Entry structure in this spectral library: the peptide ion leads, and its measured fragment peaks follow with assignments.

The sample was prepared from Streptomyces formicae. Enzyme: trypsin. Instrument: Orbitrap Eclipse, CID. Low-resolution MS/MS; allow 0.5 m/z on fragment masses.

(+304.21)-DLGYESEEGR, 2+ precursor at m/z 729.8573
228.1	46
232.2	29 "y(2)"
327.2	157
345.2	43
361.2	50 "y(3)"
402.2	17
420.3	148 "b(1)"
531.2	27
533.3	31 "b(2)"
557.8	95
577.2	101 "y(5)"
590.3	18 "b(3)"
602.3	31
607.3	102
630.2	16
637.3	28
662.2	17
673.0	16
677.3	36
684.2	22
685.0	17
687.2	16
694.3	16
694.7	40
695.3	24
697.4	18
698.4	19
698.9	25
702.9	17
707.5	21
708.8	18
712.1	185
713.3	18
715.1	16
715.7	18
720.9	103 "p-H2O²⁺"
721.3	46
857.4	23
859.4	45
882.5	112 "b(5)"
883.4	21 "b(5) 13C"
926.3	23 "y(8)"
926.6	35
969.5	21 "b(6)"
1039.5	237 "y(9)"
1040.4	39 "y(9) 13C"
1097.5	16
1098.6	89 "b(7)"
1114.6	999
1115.6	113
1213.7	62
1227.6	148 "b(8)"
1229.5	23
1284.5	42 "b(9)"
1285.7	19 "b(9) 13C"
1297.6	26
1298.6	135
1299.6	42
1300.6	54
1301.6	232
1302.6	126
1303.6	143
1304.6	79
1305.6	24
Estimated confidence: high

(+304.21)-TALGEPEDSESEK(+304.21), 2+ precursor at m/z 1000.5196
406.3	90 "b(1)"
451.4	116 "y(1)"
477.2	54 "b(2)"
590.4	181 "b(3)"
647.4	68 "b(4)"
667.3	118 "y(3)"
680.2	73
776.4	431 "b(5)"
815.3	71
815.9	275
816.4	80
817.6	82
819.3	233
825.3	105
825.7	64
827.1	60
830.4	65
840.4	73
853.6	83
879.0	102
879.5	78
883.5	245 "y(5)"
885.5	67
886.4	63
894.2	57
895.1	64
895.5	81
904.5	83
910.0	89
912.5	81
923.9	86
938.3	151
943.1	85
946.6	93
947.9	308
948.4	206
950.4	145
956.4	240
956.8	106
957.5	92
964.3	204
969.5	113
975.3	123
980.2	87
982.4	999
982.9	176
983.4	300
1117.6	219 "b(8)"
1118.6	125 "b(8) 13C"
1224.6	520 "y(8)"
1225.7	86 "y(8) 13C"
1327.6	82
1333.7	69 "b(10)"
1348.5	55
1392.6	64 "y(10)-H2O"
1410.7	301 "y(10)"
1434.1	61
1523.7	84 "y(11)"
1594.7	115 "y(12)"
1839.9	261
1841.0	88
1841.9	134
1842.9	95
1845.9	108
Estimated confidence: high

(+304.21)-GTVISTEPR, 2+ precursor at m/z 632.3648
254.1	18
255.1	67 "y(2)-NH3"
272.1	543 "y(2)"
272.7	22
273.2	20
362.2	20 "b(1)"
366.2	15
451.2	41
463.3	33 "b(2)"
549.8	32
552.7	43
561.3	20
562.4	77 "b(3)"
579.1	34
579.8	19
587.7	51
588.3	219
589.2	57
596.8	27
597.2	22
597.6	46
600.8	27
601.3	15
601.9	19
603.4	16
606.2	22
609.6	16
610.4	116
611.3	36
614.3	68
614.8	45
616.3	18
617.3	28
617.6	30
623.4	229 "p-H2O²⁺"
623.9	48
650.5	16
675.5	126 "b(4)"
702.4	43 "y(6)"
762.4	31 "b(5)"
801.4	24 "y(7)"
827.5	15
845.5	31 "b(6)-H2O"
863.5	30 "b(6)"
902.7	19
964.6	52 "a(7)"
974.5	142 "b(7)-H2O"
992.6	999 "b(7)"
993.3	52
993.6	62
1031.5	22
1032.6	21
1034.5	61
1089.6	16 "b(8)"
1102.6	88
1103.6	326
1104.6	140
1105.6	141
1106.6	294
1107.6	211
1108.6	161
1109.3	19
1109.6	180
1110.7	20
Estimated confidence: high

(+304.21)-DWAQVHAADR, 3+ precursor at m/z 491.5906
175.1	241 "y(1)"
211.1	141
285.1	416 "y(5)²⁺"
285.6	232
316.6	135
323.2	130
325.2	111
334.7	181 "y(6)²⁺"
335.1	113
339.1	394
361.2	257 "y(3)"
389.8	111
390.1	114
403.1	174
420.2	711 "b(1)"
421.9	120
432.2	789 "y(4)"
433.2	254 "y(4) 13C"
439.2	135
441.6	168
451.2	139
452.5	122
456.5	207
457.0	293
464.3	142
465.5	341
470.5	115
471.0	125
474.2	246
480.0	123
483.0	462
485.8	421 "p-H2O³⁺"
486.2	192
521.3	374 "b(6)²⁺"
521.8	260
527.2	411
527.7	459 "y(9)²⁺"
528.3	115
548.4	176
556.8	157
557.3	184 "b(7)²⁺"
569.2	999 "y(5)"
570.3	564
591.4	121
606.3	262 "b(2)"
649.8	447 "b(9)²⁺"
650.4	787
650.9	145
656.7	133
657.2	312
657.7	205
658.3	168
658.8	225
659.3	223 "b(3)-H2O"
659.8	150
668.3	375 "y(6)"
669.3	175 "y(6) 13C"
677.3	370 "b(3)"
678.3	166 "b(3) 13C"
805.4	539 "b(4)"
806.4	362 "b(4) 13C"
827.5	134
904.4	304 "b(5)"
905.5	185 "b(5) 13C"
Estimated confidence: high